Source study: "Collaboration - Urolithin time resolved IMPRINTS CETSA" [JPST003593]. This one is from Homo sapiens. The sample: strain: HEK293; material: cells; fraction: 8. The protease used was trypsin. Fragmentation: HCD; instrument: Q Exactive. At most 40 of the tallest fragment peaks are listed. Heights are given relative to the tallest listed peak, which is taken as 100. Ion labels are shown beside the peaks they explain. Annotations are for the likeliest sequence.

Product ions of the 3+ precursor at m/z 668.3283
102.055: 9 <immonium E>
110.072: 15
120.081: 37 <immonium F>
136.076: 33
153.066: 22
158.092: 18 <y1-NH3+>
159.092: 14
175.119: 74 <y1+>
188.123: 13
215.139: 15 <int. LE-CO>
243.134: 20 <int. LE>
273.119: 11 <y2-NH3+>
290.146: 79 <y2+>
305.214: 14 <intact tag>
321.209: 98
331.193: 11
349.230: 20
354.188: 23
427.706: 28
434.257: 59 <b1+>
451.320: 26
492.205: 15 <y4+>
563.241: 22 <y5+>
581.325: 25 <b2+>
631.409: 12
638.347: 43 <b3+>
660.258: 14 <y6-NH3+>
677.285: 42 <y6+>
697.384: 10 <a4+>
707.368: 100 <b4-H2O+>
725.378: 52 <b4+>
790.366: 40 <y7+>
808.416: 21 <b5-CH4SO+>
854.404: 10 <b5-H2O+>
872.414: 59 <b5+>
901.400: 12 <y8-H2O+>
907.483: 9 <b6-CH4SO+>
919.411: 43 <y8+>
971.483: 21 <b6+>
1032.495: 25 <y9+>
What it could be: {"[TMTpro]-EFGSM[Oxidation]VLELNASDDR": "99%"}
PTMs: a TMTpro tag on the N-terminus and oxidation on M5
Monoisotopic mass: 2001.9638 Da
Share of listed intensity explained: 74%
Bond coverage: 13 of 14
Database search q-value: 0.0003
Protein match: Replication factor C subunit 5 (RFC5, P40937)
Taxon: Homo sapiens
Neutral mass: 2001.963 Da